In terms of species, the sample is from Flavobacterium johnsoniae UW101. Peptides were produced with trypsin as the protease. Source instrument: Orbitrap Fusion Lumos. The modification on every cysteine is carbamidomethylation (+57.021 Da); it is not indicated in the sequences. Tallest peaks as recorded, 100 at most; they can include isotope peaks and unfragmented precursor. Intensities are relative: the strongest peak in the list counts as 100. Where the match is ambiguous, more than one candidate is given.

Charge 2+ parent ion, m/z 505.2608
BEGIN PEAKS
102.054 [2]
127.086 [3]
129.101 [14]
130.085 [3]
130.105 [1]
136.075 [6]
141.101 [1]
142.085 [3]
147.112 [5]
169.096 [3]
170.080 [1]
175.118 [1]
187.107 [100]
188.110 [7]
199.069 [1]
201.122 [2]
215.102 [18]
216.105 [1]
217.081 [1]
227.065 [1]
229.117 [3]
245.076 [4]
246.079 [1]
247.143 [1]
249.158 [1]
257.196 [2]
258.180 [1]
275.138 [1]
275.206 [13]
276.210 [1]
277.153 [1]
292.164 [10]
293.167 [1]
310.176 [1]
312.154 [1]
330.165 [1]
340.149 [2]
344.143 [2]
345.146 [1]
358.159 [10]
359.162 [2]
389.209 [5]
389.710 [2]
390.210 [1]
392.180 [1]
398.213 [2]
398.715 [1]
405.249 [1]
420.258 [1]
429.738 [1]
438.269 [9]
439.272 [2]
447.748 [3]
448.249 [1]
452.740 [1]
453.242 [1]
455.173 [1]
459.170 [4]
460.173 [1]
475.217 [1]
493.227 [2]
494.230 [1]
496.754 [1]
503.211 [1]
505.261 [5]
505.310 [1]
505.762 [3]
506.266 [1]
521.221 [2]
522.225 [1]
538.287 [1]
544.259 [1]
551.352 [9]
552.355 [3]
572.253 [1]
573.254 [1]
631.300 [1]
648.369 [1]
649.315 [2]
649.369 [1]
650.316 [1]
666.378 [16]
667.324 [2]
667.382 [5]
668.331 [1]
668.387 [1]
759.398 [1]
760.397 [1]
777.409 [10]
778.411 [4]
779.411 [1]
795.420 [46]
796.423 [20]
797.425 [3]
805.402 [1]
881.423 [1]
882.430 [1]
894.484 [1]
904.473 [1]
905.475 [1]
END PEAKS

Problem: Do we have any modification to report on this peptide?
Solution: No, none.

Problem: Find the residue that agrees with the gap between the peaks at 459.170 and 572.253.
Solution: The difference is 113.083, which corresponds to leucine or isoleucine (L/I), residue mass 113.084.

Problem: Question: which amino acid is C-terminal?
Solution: Lysine, i.e. K.

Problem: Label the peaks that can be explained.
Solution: 187.107: a2; 795.420: y6; 796.423: y6 M+1; 215.102: b2; 666.378: y5; 129.101: y1-H2O; 275.206: y2; 292.164: int. YK; 358.159: int. EDL; 777.409: y6-H2O; 551.352: y4; 438.269: y3; 188.110: a2 M+1; 136.075: imm Y; 389.209: y6-H2O^2+; 147.112: y1; 667.382: y5 M+1; 505.261: prec^2+; 245.076: int. ED; 459.170: b4; 778.411: y6-H2O M+1; 447.748: y7^2+; 797.425: y6 M+2; 130.085: y1-NH3; 505.762: prec^2+ M+1; 552.355: y4 M+1; 229.117: int. VE; 257.196: y2-H2O; 389.710: y6-H2O^2+ M+1; 201.122: int. VE-CO; 340.149: int. EDL-H2O; 344.143: b3; 521.221: int. EDLY; 102.054: imm E; 359.162: int. EDL M+1; 398.213: y6^2+; 439.272: y3 M+1; 392.180: int. DLY; 293.167: int. YK M+1; 276.210: y2 M+1; 448.249: y7^2+ M+1; 216.105: b2 M+1; 572.253: b5; 258.180: y2-NH3; 227.065: int. ED-H2O; 398.715: y6^2+ M+1; 779.411: y6-H2O M+2; 460.173: b4 M+1; 249.158: int. LY-CO; 648.369: y5-H2O; 522.225: int. EDLY M+1; 130.105: y1-H2O M+1; 506.266: prec^2+ M+2; 668.387: y5 M+2; 544.259: a5; 420.258: y3-H2O; 573.254: b5 M+1; 277.153: int. LY; 405.249: int. LYK; 345.146: b3 M+1; 390.210: y6-H2O^2+ M+2; 217.081: int. ED-CO; 246.079: int. ED M+1; 649.369: y5-H2O M+1; 894.484: y7

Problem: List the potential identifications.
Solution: DVEDLYKK (confidence 99%)

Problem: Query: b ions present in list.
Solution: b2, b3, b4 and b5.

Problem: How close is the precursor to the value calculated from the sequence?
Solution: Referenced to the computed m/z of 505.2637, the error is -5.7 ppm.

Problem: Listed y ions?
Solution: y1, y2, y3, y4, y5, y6 and y7.